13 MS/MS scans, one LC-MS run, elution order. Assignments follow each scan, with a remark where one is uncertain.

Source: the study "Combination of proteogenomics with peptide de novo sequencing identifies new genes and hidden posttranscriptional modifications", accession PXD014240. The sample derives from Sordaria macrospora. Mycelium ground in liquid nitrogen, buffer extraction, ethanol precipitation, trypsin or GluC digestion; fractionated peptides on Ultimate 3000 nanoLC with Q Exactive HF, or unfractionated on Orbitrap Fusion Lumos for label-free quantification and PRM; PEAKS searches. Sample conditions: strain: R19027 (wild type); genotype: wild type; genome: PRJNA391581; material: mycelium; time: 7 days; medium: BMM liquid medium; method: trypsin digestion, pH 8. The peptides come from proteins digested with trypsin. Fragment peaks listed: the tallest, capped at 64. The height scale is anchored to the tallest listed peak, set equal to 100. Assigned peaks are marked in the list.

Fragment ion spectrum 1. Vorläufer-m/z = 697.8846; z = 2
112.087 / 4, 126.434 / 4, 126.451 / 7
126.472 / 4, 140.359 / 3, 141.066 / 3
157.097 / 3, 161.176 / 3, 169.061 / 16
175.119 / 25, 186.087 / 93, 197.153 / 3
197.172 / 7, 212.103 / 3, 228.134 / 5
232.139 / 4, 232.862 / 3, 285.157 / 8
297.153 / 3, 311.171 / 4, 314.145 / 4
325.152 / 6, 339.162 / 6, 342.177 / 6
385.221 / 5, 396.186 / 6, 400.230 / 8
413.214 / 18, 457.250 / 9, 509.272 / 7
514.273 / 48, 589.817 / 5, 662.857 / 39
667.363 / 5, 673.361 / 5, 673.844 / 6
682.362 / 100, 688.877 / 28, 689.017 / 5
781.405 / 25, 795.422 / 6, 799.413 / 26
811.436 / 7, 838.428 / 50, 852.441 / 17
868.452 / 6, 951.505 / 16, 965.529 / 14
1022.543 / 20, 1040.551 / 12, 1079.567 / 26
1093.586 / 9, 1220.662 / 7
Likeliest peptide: no reliable match

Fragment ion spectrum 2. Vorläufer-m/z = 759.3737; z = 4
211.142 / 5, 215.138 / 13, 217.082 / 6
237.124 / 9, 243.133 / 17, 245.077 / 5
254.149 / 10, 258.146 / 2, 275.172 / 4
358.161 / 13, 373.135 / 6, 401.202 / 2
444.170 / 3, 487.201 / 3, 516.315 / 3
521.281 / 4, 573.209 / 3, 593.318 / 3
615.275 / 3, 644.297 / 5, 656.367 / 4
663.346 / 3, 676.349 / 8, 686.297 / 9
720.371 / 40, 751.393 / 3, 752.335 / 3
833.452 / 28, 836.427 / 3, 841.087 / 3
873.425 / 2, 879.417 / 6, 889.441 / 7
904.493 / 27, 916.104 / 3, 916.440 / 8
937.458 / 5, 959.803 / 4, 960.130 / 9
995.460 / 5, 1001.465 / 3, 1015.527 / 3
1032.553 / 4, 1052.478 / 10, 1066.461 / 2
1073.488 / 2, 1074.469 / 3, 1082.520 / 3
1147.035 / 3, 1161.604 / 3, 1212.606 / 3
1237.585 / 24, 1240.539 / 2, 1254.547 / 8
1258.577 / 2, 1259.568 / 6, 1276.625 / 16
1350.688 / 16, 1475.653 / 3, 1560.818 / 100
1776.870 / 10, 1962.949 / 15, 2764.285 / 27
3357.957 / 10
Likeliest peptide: unidentified

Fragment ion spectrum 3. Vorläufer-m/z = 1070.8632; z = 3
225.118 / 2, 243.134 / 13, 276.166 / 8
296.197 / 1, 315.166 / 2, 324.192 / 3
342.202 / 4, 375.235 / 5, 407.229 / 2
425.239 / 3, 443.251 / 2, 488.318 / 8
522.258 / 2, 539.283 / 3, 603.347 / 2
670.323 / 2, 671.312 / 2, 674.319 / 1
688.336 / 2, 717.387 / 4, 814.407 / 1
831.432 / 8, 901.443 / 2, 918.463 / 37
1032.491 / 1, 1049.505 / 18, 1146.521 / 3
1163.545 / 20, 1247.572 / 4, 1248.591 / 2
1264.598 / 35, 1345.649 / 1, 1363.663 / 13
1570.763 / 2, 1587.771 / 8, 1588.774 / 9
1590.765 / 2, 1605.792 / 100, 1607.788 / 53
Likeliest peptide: unassigned

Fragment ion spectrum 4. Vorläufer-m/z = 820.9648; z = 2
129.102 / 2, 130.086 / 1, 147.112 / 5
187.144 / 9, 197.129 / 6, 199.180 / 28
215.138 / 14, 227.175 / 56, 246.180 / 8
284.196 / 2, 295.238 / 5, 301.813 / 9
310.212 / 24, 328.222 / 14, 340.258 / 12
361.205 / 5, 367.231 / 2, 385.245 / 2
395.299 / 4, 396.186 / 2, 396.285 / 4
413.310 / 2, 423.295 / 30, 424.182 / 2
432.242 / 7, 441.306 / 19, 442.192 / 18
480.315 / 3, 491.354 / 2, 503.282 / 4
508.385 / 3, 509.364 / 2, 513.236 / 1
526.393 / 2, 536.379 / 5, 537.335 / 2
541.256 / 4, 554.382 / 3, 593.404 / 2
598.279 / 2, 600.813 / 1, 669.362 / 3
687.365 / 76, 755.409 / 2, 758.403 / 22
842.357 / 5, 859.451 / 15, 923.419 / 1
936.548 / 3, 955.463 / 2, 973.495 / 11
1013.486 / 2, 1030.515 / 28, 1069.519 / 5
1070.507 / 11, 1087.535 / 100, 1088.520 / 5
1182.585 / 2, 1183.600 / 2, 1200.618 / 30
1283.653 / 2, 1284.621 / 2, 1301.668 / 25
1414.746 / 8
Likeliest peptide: no confident match

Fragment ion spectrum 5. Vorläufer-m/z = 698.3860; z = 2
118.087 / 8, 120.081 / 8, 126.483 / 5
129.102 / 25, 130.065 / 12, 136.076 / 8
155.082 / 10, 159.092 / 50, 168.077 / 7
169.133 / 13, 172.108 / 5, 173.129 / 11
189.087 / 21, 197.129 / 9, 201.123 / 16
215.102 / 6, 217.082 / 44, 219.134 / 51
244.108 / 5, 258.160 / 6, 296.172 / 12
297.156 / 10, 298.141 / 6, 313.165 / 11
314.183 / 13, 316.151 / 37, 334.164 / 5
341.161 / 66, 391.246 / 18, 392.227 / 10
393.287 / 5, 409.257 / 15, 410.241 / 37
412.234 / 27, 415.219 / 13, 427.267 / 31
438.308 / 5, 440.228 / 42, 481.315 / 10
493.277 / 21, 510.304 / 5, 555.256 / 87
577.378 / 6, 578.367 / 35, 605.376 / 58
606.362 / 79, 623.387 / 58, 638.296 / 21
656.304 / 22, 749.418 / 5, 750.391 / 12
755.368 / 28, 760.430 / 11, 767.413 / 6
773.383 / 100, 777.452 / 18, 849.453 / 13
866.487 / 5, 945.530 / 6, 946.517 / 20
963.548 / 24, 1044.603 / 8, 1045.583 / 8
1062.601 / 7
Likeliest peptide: unidentified

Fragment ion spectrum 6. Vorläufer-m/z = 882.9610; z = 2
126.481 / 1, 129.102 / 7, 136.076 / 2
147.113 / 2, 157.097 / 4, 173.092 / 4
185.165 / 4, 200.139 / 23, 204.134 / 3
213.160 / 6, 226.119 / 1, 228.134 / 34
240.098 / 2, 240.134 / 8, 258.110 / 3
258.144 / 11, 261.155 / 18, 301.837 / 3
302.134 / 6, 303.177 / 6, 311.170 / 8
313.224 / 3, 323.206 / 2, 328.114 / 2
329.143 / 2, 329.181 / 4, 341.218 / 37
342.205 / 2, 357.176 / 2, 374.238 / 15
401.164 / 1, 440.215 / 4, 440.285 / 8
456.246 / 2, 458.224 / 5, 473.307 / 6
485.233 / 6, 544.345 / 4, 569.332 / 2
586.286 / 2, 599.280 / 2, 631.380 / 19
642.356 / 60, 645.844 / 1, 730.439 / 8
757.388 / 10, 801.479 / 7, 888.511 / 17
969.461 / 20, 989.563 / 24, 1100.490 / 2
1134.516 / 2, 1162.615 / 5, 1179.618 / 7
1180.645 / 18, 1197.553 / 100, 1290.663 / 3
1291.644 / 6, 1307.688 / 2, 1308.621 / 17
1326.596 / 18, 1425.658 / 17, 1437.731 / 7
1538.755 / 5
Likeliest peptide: unknown
A peptide near this m/z would explain some peaks: NILVEPMPDDPLEQR/2 at m/z 883.44, with b2 = 228.134; y2 = 303.177; b3 = 341.218; b4 = 440.285; b5 = 569.332; y5 = 642.356; y6 = 757.388; y8 = 969.461; y10 = 1197.553; y11 = 1326.596; y13 = 1538.755

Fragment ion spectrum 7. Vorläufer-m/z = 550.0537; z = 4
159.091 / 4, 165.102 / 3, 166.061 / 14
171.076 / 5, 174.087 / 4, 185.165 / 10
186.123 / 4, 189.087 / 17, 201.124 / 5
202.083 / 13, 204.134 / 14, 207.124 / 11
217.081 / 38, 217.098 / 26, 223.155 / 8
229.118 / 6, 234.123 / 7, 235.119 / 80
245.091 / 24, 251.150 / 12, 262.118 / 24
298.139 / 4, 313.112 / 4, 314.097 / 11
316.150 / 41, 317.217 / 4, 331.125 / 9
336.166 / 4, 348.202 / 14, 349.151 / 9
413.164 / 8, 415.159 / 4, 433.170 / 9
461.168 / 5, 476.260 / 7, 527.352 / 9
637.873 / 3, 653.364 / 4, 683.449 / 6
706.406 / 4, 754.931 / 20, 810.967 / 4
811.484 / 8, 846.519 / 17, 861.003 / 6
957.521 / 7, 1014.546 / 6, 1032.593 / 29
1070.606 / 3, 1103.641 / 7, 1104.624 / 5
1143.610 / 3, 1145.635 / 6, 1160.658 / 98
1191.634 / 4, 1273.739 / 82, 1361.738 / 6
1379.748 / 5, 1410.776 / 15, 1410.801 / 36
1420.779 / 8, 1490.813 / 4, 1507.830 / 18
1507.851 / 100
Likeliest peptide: not identified

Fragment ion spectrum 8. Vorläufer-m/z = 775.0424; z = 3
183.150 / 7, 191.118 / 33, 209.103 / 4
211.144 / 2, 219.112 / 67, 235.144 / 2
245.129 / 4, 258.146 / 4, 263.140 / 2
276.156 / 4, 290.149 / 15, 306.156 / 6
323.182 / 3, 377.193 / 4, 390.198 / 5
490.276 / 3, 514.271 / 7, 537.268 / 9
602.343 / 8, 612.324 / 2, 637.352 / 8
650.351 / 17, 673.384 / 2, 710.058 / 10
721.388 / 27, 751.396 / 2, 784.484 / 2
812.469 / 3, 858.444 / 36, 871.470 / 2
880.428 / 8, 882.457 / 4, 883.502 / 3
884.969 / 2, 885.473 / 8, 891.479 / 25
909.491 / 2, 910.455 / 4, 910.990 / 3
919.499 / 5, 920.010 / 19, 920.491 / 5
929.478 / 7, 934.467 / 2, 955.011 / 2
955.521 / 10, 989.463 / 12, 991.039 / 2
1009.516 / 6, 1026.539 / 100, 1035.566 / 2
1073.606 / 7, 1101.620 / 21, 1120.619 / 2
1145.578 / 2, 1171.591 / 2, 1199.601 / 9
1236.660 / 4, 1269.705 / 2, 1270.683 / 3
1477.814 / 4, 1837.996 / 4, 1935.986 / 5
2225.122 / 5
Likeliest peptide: no confident match

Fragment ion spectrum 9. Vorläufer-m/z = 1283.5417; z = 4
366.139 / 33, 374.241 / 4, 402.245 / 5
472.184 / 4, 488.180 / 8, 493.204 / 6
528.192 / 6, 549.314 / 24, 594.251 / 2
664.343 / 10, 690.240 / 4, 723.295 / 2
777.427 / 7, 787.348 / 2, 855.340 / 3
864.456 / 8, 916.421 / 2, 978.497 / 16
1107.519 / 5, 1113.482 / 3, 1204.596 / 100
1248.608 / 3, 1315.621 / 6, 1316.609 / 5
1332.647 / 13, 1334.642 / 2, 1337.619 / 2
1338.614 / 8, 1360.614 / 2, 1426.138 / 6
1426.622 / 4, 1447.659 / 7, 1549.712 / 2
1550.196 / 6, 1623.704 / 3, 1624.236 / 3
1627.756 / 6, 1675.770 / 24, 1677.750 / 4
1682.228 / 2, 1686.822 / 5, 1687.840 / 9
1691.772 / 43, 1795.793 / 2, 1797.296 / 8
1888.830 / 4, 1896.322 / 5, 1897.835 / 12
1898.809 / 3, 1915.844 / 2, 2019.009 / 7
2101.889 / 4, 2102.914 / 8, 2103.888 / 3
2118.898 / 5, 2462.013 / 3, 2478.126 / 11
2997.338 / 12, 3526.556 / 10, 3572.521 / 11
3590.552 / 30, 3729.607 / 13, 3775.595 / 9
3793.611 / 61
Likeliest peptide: no peptide assigned

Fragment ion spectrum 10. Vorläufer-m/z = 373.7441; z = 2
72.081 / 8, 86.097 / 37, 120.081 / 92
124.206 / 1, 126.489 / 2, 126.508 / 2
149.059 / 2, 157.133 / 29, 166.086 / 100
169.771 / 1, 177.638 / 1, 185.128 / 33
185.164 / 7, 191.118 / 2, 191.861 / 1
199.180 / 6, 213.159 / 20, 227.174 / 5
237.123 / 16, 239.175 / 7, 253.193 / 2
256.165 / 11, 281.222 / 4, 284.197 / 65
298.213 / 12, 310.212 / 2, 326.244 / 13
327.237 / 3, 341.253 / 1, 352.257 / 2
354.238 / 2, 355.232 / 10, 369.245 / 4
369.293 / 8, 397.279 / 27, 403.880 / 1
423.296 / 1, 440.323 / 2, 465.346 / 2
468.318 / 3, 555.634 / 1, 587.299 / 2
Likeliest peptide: unknown

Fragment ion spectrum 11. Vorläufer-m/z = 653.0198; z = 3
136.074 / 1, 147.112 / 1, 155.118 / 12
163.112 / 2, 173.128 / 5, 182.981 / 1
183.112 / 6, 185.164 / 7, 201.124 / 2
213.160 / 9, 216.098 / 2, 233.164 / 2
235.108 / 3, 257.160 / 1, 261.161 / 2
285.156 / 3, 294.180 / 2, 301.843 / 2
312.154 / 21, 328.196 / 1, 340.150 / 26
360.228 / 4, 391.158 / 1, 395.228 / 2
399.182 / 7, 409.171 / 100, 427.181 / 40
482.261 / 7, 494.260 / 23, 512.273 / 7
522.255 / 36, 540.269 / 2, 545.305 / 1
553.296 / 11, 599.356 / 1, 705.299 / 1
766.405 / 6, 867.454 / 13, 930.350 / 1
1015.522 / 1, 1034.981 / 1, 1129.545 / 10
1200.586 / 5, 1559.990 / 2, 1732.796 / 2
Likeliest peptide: no confident match

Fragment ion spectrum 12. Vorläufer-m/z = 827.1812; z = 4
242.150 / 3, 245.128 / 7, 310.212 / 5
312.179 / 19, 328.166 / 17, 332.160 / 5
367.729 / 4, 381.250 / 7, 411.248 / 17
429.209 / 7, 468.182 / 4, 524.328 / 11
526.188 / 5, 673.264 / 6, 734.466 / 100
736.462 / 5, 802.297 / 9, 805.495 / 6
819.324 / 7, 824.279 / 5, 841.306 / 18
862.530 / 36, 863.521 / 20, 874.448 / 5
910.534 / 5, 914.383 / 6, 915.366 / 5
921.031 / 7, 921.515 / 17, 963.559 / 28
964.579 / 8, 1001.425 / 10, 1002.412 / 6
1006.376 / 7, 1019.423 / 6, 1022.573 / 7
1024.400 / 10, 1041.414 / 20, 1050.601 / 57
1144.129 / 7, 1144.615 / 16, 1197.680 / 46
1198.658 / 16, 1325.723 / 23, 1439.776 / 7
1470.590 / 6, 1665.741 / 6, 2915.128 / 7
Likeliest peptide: not identified

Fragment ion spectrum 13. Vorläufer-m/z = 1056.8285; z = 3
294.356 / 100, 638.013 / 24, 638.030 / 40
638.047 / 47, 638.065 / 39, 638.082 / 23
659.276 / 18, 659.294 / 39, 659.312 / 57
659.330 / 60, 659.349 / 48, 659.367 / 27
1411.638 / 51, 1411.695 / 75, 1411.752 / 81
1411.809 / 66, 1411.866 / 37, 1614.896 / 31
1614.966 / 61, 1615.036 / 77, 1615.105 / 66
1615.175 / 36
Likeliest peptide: none found